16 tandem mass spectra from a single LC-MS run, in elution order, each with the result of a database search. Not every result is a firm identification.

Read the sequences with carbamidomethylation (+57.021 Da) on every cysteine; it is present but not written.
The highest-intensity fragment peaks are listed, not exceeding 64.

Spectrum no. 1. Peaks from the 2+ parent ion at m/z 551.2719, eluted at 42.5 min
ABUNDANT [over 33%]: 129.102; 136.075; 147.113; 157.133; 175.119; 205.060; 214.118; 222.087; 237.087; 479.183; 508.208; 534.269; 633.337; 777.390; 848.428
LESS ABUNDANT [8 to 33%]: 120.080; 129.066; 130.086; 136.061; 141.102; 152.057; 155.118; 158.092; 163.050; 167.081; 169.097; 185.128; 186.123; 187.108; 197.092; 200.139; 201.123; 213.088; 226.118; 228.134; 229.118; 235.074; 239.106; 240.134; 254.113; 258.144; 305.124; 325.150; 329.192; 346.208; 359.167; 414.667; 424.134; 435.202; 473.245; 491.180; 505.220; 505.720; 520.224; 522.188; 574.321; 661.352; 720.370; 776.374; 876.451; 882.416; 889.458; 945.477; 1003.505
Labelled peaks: a1 at 129.066, y1-NH3 at 158.092, y1 at 175.119, a2 at 226.118, b2-NH3 at 237.087, b2 at 254.113, b3 at 325.150, y3 at 435.202, y9++ at 473.245, y4 at 534.269, y5 at 633.337, y6 at 720.370, y7 at 777.390, y8 at 848.428, y9 at 945.477
Best match: [Acetyl]-NPAGSVVMER, moderate

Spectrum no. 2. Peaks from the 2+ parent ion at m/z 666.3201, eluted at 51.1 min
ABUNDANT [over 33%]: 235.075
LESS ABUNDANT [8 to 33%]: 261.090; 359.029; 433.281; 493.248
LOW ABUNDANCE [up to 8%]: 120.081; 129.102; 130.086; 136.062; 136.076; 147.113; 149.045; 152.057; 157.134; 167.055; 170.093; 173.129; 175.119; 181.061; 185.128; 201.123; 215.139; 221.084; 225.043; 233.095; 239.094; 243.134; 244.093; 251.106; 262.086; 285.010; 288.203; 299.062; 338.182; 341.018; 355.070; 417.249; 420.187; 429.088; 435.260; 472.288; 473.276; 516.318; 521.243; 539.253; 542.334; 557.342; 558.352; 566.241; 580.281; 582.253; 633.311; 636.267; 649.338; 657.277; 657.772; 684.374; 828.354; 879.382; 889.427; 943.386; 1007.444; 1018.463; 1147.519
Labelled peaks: y1-H2O at 129.102, y1-NH3 at 130.086, y1 at 147.113, a2 at 157.134, b2 at 185.128, y5 at 633.311, y8 at 889.427, y9 at 1018.463, y10 at 1147.519
Best match: ALEEANADLEQ[Deamidated]K, moderate

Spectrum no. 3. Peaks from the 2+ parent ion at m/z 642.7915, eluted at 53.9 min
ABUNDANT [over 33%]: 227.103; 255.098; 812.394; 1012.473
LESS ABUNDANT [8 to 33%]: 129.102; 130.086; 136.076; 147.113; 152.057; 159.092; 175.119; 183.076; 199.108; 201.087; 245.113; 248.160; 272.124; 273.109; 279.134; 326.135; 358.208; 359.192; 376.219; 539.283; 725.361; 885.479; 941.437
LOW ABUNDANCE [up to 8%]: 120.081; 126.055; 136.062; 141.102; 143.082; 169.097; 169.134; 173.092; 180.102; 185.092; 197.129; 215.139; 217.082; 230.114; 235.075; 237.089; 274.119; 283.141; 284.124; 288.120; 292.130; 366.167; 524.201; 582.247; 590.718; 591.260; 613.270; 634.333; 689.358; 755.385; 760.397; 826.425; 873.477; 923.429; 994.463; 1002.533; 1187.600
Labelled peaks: y1-H2O at 129.102, y1-NH3 at 130.086, imm Y at 136.076, y1 at 147.113, imm W at 159.092, int EA-CO at 173.092, int EA-H2O at 183.076, int EA at 201.087, int ES at 217.082, int QT at 230.114, a2 at 245.113, y2 at 248.160, b2-H2O at 255.098, b2 at 273.109, int SW at 274.119, int AES at 288.120, int YQ at 292.130, b3-H2O at 326.135, y3-H2O at 358.208, y3-NH3 at 359.192, y3 at 376.219, y4 at 539.283, y5 at 725.361, y6 at 812.394, y7-H2O at 923.429, y7 at 941.437, y8-H2O at 994.463, y8 at 1012.473
Best match: [Acetyl]-TEAESWYQTK, moderate

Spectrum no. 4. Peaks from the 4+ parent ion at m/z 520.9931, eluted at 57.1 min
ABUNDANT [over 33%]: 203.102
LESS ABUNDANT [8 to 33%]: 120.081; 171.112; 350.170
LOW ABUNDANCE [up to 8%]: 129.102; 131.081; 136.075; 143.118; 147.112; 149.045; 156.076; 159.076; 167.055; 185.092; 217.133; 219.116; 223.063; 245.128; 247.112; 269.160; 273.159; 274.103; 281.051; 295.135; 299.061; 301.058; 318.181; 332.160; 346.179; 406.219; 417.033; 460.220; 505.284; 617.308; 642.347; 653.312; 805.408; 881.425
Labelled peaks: y3+++ at 136.075, y1 at 156.076, a2 at 219.116, b2 at 247.112, y2 at 269.160, a3 at 318.181, b3 at 346.179, y3 at 406.219, b4 at 460.220, y4 at 505.284, y11++ at 617.308, y5 at 642.347, y6 at 805.408
Best match: M[Oxidation]VVNEGSDGGQSVYHVHLH, high
Calculated monoisotopic mass: 2079.9432 Da | Mass error: +0.0 ppm | Protein's organism: Homo sapiens | Order not shown by the fragments: M1-V2, E5-D8, G9-V13

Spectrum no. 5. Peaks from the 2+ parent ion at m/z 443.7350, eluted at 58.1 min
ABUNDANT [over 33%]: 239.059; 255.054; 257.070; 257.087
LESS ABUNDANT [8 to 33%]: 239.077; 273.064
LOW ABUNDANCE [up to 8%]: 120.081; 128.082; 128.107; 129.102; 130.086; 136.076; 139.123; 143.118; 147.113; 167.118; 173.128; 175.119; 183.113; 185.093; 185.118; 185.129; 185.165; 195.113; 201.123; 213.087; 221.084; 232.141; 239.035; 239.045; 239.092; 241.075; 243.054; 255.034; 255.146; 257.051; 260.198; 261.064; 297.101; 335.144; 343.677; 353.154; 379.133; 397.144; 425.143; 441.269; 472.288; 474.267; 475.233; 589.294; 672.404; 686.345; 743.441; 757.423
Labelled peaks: a2 at 173.128, y1 at 175.119, b2-H2O at 183.113, b2 at 201.123, y6++ at 343.677, y4 at 474.267, y5 at 589.294, y6 at 686.345
Best match: VTPDLGER, low

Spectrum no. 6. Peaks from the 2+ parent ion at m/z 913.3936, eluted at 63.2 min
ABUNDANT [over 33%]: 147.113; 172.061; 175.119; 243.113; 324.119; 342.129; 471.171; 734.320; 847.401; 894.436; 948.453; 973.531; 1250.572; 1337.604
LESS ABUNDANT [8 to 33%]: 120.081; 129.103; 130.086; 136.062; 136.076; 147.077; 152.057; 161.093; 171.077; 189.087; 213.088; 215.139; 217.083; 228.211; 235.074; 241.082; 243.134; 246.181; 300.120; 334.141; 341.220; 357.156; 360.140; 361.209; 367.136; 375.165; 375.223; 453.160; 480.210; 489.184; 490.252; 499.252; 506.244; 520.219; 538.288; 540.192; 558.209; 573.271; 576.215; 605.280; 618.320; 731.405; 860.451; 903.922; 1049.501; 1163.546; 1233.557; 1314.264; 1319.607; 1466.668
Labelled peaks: y1-H2O at 129.103, y1-NH3 at 130.086, y1 at 147.113, int ST-CO at 161.093, int ST-H2O at 171.077, b1 at 172.061, int ST at 189.087, int TI at 215.139, int ES at 217.083, b2-H2O at 241.082, int IE at 243.134, y2 at 246.181, b3-H2O at 342.129, b3 at 360.140, y3 at 361.209, b4-H2O at 471.171, b4 at 489.184, y4 at 490.252, b5-H2O at 558.209, y10-H2O++ at 573.271, b5 at 576.215, y5 at 605.280, y6 at 734.320, y7 at 847.401, y8 at 948.453, y9 at 1049.501, y10 at 1163.546, y11-NH3 at 1233.557, y11 at 1250.572, y12-H2O at 1319.607, y12 at 1337.604, y13 at 1466.668
Best match: [Acetyl]-ESTESSNTTIEDEDVK, high
Calculated monoisotopic mass: 1824.7749 Da | Mass error: -1.2 ppm | Protein's organism: Homo sapiens | Order not shown by the fragments: S2-T3

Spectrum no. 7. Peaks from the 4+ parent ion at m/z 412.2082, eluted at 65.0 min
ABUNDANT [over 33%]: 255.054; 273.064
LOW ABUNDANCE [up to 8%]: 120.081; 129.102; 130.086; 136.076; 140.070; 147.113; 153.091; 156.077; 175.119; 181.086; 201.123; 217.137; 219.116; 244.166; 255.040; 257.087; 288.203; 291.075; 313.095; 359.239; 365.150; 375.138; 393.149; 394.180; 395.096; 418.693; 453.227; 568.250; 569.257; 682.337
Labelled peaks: nothing assigned
Best match: no reliable match

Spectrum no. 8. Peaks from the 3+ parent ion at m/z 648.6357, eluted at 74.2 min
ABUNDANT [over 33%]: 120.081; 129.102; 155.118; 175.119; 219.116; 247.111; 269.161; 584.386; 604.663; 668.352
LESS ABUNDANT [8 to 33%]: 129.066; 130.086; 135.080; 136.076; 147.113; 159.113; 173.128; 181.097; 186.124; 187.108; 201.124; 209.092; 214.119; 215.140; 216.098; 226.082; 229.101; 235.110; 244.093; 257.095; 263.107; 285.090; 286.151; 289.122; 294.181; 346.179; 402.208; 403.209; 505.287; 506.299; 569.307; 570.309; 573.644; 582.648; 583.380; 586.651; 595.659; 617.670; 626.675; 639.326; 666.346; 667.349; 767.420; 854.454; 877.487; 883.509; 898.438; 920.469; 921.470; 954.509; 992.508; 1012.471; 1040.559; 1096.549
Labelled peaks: imm Y at 136.076, a2 at 219.116, b2-H2O at 229.101, b2 at 247.111, y2 at 269.161, b3 at 346.179, y4 at 505.287, y5 at 668.352, y6 at 767.420, y7 at 854.454, y10 at 1096.549
Best match: M[Oxidation]VVNEGSDGGQSVYHVHL, high
Calculated monoisotopic mass: 1942.8843 Da | Mass error: +0.5 ppm | Protein's organism: Homo sapiens | Order not shown by the fragments: M1-V2, N4-D8, G9-Q11, H15-V16, H17-L18

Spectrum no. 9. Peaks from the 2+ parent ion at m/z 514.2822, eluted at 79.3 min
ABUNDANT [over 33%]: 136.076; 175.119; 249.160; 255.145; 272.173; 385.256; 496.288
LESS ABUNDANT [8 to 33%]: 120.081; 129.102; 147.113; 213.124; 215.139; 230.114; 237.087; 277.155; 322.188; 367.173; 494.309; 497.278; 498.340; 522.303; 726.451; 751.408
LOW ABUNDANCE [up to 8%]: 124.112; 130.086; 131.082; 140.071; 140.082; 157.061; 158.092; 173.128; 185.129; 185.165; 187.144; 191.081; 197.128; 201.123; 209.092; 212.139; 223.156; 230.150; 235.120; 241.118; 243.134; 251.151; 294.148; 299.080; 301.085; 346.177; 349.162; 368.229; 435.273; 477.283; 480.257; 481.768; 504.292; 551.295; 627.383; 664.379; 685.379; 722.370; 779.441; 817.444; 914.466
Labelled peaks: imm Y at 136.076, y2 at 230.114, a2 at 249.160, b2 at 277.155, int ALH at 322.188, b3-H2O at 346.177, y3-H2O at 349.162, y3 at 367.173, int LALH at 435.273, y4 at 480.257, y5 at 551.295, y6 at 664.379, y7 at 751.408, y8 at 914.466
Best match: LYSLALHPN, high
Calculated monoisotopic mass: 1026.5498 Da | Mass error: +0.0 ppm | Protein's organism: Homo sapiens | Order not shown by the fragments: P8-N9

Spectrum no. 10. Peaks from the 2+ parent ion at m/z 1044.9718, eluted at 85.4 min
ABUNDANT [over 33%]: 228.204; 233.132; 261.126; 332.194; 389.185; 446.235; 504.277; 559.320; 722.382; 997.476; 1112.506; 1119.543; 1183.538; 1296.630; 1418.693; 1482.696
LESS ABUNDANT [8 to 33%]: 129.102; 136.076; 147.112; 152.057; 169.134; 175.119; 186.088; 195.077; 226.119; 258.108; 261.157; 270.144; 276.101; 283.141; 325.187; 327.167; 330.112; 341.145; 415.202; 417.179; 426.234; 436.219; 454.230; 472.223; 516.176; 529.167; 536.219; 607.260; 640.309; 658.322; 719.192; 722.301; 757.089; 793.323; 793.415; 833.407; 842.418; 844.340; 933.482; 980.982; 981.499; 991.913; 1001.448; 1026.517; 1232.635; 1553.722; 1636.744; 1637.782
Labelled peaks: y1-H2O at 129.102, imm Y at 136.076, y1 at 147.112, int AGE at 258.108, y2 at 261.157, int GM[Oxidation]A at 276.101, y3 at 332.194, y4 at 446.235, b4 at 536.219, y5 at 559.320, b5 at 607.260, y12-NH3++ at 640.309, y6 at 722.382, b7 at 793.323, y7 at 793.415, y9-CH4SO at 933.482, y9 at 997.476, y10 at 1112.506, y11-CH4SO at 1119.543, y11 at 1183.538, y12 at 1296.630, y14-CH4SO at 1418.693, y14 at 1482.696, y15 at 1553.722
Best match: MIQM[Dioxidation]AGEIADGM[Oxidation]AYLNANK, moderate; alternatively M[Dioxidation]IQMAGEIADGM[Oxidation]AYLNANK, very low
These differ only in where the modification sits.
Protein's organism: Homo sapiens

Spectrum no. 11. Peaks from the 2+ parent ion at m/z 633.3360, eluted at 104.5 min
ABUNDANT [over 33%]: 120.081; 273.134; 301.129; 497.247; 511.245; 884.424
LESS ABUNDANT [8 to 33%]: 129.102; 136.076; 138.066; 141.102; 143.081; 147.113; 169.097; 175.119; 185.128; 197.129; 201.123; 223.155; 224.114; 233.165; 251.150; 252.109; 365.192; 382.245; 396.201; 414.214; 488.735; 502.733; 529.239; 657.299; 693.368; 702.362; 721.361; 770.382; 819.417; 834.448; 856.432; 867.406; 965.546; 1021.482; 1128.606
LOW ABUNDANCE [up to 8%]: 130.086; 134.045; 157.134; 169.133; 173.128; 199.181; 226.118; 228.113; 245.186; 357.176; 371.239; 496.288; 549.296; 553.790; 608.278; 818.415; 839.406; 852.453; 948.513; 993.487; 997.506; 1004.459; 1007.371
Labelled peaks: imm Y at 136.076, int HI-CO at 223.155, int NH-CO at 224.114, y2 at 245.186, int HI at 251.150, int NH at 252.109, a2 at 273.134, b2 at 301.129, int LDQ at 357.176, int LNH at 365.192, y3 at 382.245, b3-H2O at 396.201, b3 at 414.214, y4 at 496.288, b8-NH3++ at 502.733, b8++ at 511.245, b4 at 529.239, b5 at 657.299, b6 at 770.382, y7-H2O at 834.448, y7 at 852.453, a7 at 856.432, b7-NH3 at 867.406, b7 at 884.424, y8-NH3 at 948.513, y8 at 965.546, a8 at 993.487, b8-NH3 at 1004.459, b8 at 1021.482, y9 at 1128.606
Best match: HYLDQLNHIL, very high
Calculated monoisotopic mass: 1264.6564 Da | Mass error: +0.8 ppm | Order not shown by the fragments: none

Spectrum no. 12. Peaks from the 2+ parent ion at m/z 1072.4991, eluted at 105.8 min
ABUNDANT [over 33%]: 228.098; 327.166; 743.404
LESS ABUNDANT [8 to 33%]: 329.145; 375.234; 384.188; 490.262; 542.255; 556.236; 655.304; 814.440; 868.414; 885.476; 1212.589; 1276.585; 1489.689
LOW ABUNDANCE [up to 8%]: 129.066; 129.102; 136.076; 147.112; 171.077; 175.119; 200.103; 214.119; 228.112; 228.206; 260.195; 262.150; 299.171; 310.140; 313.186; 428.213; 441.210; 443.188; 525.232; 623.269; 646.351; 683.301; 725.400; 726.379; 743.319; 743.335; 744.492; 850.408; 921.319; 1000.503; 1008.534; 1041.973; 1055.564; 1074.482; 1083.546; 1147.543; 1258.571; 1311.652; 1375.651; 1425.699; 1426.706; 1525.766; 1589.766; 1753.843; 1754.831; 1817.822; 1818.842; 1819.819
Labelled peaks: y1 at 175.119, a2 at 200.103, int VN at 214.119, b2 at 228.098, y2 at 262.150, a3 at 299.171, b3-NH3 at 310.140, int VNV at 313.186, b3 at 327.166, int DVN at 329.145, y3 at 375.234, b4 at 384.188, int DVNV at 428.213, b5 at 441.210, y4 at 490.262, b6 at 556.236, y6 at 646.351, b7 at 655.304, y7-H2O at 725.400, y7-NH3 at 726.379, y7 at 743.404, y8 at 814.440, b9-H2O at 850.408, b9 at 868.414, y9 at 885.476, y10 at 1000.503, y11-CH4SO at 1083.546, y11 at 1147.543, y12-CH4SO at 1212.589, y12-H2O at 1258.571, y12 at 1276.585, y13-CH4SO at 1311.652, y13 at 1375.651, y14-CH4SO at 1425.699, y14-CH4SO 13C at 1426.706, y14 at 1489.689, y18-CH4SO at 1753.843, y18 at 1817.822, b19-CH4SO at 1818.842
Best match: [Acetyl]-GQVGGDVNVEM[Oxidation]DAAPGVDLSR, high
Calculated monoisotopic mass: 2142.9852 Da | Mass error: -0.7 ppm | Protein's organism: Homo sapiens | Order not shown by the fragments: G1-Q2, G16-V17

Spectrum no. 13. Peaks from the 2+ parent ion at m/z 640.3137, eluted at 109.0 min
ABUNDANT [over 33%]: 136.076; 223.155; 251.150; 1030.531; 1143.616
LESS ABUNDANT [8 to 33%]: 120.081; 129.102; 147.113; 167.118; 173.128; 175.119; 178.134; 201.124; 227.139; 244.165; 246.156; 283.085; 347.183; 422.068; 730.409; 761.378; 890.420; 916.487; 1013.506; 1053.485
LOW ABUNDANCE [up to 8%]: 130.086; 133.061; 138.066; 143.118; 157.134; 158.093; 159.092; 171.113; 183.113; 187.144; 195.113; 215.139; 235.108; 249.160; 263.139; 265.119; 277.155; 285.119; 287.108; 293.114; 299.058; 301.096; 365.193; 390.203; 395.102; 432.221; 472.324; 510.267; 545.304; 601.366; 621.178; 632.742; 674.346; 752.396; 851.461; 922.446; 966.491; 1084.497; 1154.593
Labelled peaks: imm Y at 136.076, y1-NH3 at 158.093, y1 at 175.119, b2 at 227.139, y2 at 246.156, b3 at 390.203, y4 at 432.221, y5 at 545.304, y6 at 674.346, y7 at 761.378, y8 at 890.420, y9 at 1053.485
Best match: [Acetyl]-ALYESELADAR, moderate

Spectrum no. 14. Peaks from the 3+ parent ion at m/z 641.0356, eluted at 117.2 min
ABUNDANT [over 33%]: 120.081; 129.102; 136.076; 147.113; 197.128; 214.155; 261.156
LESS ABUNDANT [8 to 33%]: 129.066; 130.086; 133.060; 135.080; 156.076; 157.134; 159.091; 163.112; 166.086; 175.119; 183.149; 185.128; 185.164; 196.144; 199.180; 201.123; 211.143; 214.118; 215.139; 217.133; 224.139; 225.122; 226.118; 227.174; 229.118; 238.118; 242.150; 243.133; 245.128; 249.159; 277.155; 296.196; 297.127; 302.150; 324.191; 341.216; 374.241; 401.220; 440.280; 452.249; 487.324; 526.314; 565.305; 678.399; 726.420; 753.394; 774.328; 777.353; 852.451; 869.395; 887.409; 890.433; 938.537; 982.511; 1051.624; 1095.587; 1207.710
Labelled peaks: imm F at 120.081, y1-H2O at 129.102, y1-NH3 at 130.086, y1 at 147.113, a2 at 214.155, b2-H2O at 224.139, b2-NH3 at 225.122, b2 at 242.150, y2 at 261.156, int PFG at 302.150, b3-NH3 at 324.191, b3 at 341.216, y3 at 374.241, int PFGV at 401.220, b4-H2O at 452.249, y4 at 487.324, y9++ at 526.314, y13++ at 726.420, b7-H2O at 753.394, b8-H2O at 852.451, y8 at 938.537, y9 at 1051.624, y11 at 1207.710
Best match: QLVEPFGVISNHLILNK, very high
Calculated monoisotopic mass: 1920.0833 Da | Mass error: +0.9 ppm | Protein's organism: Homo sapiens | Order not shown by the fragments: Q1-L2, P5-F6, G7-V8, S10-L13

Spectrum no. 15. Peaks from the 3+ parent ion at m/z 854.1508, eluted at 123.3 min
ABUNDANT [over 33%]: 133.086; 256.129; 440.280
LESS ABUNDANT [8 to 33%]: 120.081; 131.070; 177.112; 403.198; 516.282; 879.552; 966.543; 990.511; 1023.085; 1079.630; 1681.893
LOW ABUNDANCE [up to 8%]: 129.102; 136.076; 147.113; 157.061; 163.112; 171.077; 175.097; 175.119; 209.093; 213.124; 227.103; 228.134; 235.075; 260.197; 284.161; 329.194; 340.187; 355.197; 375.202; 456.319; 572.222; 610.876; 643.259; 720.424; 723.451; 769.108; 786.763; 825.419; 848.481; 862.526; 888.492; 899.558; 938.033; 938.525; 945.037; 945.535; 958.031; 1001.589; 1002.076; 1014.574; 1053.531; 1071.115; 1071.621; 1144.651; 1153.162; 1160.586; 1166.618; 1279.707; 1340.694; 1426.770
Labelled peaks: imm F at 120.081, b1 at 157.061, y1 at 175.119, a2 at 228.134, b2 at 256.129, y3 at 329.194, a3 at 375.202, b3 at 403.198, y8++ at 440.280, b4 at 516.282, y11++ at 610.876, y21+++ at 769.108, prec-NH3+++ at 848.481, y8-NH3 at 862.526, y8 at 879.552, y17++ at 938.033, y18-NH3++ at 958.031, y18++ at 966.543, y19-NH3++ at 1014.574, y19++ at 1023.085, y20-NH3++ at 1071.115, y20-NH3++ 13C at 1071.621, y20++ at 1079.630, y21-NH3++ at 1144.651, y21++ at 1153.162, b12 at 1340.694, b15 at 1681.893
Best match: [Acetyl]-NVFIIGATNRPDIIDPAILRPGR, low

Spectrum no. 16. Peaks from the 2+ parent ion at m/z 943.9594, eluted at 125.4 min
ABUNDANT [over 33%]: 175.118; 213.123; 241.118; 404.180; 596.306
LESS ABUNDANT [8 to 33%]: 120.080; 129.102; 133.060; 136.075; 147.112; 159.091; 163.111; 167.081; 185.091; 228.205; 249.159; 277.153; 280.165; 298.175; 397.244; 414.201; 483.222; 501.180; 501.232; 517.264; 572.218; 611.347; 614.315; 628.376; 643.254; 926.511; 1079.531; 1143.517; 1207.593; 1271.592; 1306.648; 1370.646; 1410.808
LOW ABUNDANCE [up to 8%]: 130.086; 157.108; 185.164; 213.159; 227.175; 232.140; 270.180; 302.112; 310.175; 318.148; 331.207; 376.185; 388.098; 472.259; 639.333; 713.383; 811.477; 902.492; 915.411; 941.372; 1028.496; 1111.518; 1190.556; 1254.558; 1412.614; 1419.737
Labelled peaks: y1-H2O at 129.102, y1-NH3 at 130.086, imm Y at 136.075, y1 at 147.112, int IV-CO at 185.164, a2 at 213.123, int IV at 213.159, b2 at 241.118, int YI-CO at 249.159, int YI at 277.153, y2 at 310.175, a3 at 376.185, b3 at 404.180, b4 at 517.264, y5 at 639.333, y7 at 915.411, y8 at 1028.496, y9 at 1143.517, y10-NH3 at 1254.558, y11-CH4SO at 1306.648, y11 at 1370.646, y12-CH4SO at 1419.737
Best match: [Delta:H(2)C(2)]-DVYIVQDLM[Oxidation]ETDLYK, high
Calculated monoisotopic mass: 1885.9019 Da | Mass error: +1.2 ppm | Order not shown by the fragments: D1-V2, V5-Q6, M9-E10, T11-L13

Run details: The sample was prepared from Homo sapiens. Conditions of this sample: strain: MOLM-14; material: cells; genotype: NRAS G12C; extract: multiplexed kinase inhibitor bead enrichment. Enzymatic digestion was performed using trypsin. The instrument was Q Exactive HF, and the fragmentation method was HCD.